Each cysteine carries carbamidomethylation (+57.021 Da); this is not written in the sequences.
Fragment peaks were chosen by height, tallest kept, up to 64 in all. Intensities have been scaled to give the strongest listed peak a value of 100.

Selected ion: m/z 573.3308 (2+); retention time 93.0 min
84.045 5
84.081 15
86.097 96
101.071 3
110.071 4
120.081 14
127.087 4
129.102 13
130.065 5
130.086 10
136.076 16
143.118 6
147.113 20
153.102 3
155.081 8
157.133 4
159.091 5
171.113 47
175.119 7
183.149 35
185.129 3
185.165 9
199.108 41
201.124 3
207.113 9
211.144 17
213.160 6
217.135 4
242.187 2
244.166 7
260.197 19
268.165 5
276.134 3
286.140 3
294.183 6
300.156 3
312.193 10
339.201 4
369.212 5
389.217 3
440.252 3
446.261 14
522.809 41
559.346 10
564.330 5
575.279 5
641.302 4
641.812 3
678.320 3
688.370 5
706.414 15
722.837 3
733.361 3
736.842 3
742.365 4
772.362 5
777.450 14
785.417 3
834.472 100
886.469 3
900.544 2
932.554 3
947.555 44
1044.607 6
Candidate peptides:
1) TPIGAFLGELK (0.99)
PTMs: none | Calculated monoisotopic mass: 1144.6492 Da | Error: -1.9 ppm | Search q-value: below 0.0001 | Observed mass: 1144.647 Da | Residues the ladder does not order: G8-E9
Labelled peaks: imm. E-H2O = 84.045, imm. K-NH3 = 84.081, imm. L/I = 86.097, imm. F = 120.081, y1-H2O = 129.102, y1-NH3 = 130.086, y1 = 147.113, a2 = 171.113, PI-CO internal = 183.149, b2 = 199.108, PI internal = 211.144, y2-H2O = 242.187, y2 = 260.197, PIG internal = 268.165, GAF internal = 276.134, b3-H2O = 294.183, LGE internal = 300.156, b3 = 312.193, PIGA internal = 339.201, b4 = 369.212, IGAF internal = 389.217, b5 = 440.252, y4 = 446.261, y10++ = 522.809, y5 = 559.346, prec-H2O++ = 564.330, y6 = 706.414, y7 = 777.450, y8 = 834.472, b9 = 886.469, y9 = 947.555, y10 = 1044.607

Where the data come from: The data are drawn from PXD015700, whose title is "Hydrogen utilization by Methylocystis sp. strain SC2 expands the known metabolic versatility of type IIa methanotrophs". Source organism: Methylocystis hydrogenophila. enzyme=trypsin. The instrument was Q Exactive.